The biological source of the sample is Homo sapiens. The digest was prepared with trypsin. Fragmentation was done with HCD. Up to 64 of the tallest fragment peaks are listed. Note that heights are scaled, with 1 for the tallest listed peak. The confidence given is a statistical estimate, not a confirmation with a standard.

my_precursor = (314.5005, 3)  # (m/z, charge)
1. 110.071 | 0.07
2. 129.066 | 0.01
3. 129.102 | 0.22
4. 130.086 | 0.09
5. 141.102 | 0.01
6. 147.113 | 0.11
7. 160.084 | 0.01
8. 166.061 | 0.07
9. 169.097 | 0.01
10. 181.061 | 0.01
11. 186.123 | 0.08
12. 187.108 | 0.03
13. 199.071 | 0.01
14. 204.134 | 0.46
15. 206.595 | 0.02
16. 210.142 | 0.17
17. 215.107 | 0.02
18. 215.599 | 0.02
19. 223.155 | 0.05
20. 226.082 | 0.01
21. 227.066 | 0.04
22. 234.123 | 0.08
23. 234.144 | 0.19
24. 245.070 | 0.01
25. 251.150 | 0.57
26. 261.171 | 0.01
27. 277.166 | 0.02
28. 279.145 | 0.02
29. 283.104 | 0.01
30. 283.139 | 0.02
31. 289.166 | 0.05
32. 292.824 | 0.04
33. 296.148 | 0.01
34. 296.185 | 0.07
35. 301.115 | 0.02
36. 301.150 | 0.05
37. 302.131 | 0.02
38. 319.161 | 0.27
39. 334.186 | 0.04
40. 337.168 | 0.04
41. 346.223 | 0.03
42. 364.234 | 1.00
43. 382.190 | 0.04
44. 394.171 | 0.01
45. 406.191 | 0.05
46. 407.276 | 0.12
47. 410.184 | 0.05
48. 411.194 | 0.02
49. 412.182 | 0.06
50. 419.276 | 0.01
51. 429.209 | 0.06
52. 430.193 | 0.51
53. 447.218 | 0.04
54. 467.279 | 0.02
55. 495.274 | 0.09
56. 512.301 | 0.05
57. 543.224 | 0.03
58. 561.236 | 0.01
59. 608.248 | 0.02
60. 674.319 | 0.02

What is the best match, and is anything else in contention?
1. IHLMQN[+0.9840]GK: 0.99

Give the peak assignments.
147.11 [y1 +K] | 204.13 [y2 +G] | 319.16 [y3 +N[+0.9840]] | 160.08 [y3^2] | 447.22 [y4 +Q] | 251.15 [b2 +IH] | 364.23 [b3 +L] | 495.27 [b4 +M] | 129.10 [y1-H2O] | 130.09 [y1-NH3] | 186.12 [y2-H2O] | 187.11 [y2-NH3] | 301.15 [y3-H2O] | 302.13 [y3-NH3] | 429.21 [y4-H2O] | 430.19 [y4-NH3] | 215.60 [y4-NH3^2] | 561.24 [y5-NH3] | 674.32 [y6-NH3] | 406.19 [y7-NH3^2] | 346.22 [b3-H2O] | 223.16 [a2] | 467.28 [a4] | 301.12 [QN[+0.9840]G internal] | 382.19 [HLM internal] | 110.07 [imm. H]

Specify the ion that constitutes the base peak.
The identity of the m/z 364.234 peak is b3: the first 3 residues (IHL), charge 1+.